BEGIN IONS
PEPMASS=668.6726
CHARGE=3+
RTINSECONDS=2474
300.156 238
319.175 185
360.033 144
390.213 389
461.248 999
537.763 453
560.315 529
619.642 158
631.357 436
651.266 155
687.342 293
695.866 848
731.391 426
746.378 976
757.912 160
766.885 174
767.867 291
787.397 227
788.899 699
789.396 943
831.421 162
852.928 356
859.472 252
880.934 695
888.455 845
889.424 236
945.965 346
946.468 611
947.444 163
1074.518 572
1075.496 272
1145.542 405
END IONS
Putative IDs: {"LDAQDAPLLDALDAVAASGR, carrying a sodium ion in place of a proton (+21.982 Da) at an undetermined site": "90%"}
Species: Myxococcus xanthus
Marked peaks: 300.156 = b_3+, 319.175 = y_3+, 390.213 = y_4+, 461.248 = y_5+, 560.315 = y_6+, 631.357 = y_7+, 687.342 = y_14-NH3++, 695.866 = y_14++, 731.391 = y_15++, 746.378 = y_8+, 788.899 = y_16++, 789.396 = y_16++ M+1, 852.928 = y_17++, 859.472 = y_9+, 888.455 = y_18++, 945.965 = y_19++, 946.468 = y_19++ M+1, 1074.518 = b_10+, 1145.542 = b_11+

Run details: Organism(s): Myxococcus xanthus DK 1622. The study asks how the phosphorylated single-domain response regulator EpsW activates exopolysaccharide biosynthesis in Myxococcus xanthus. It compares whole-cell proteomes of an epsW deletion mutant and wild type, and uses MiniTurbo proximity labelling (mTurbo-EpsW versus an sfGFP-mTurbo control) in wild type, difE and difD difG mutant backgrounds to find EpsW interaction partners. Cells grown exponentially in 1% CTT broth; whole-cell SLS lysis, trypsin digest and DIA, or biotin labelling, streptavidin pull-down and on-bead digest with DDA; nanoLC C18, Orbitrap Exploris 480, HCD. Recorded for this sample: strain: DK1622 background; material: cells. enzyme=trypsin. The spectra come from Orbitrap Exploris 480, and fragmentation was by HCD.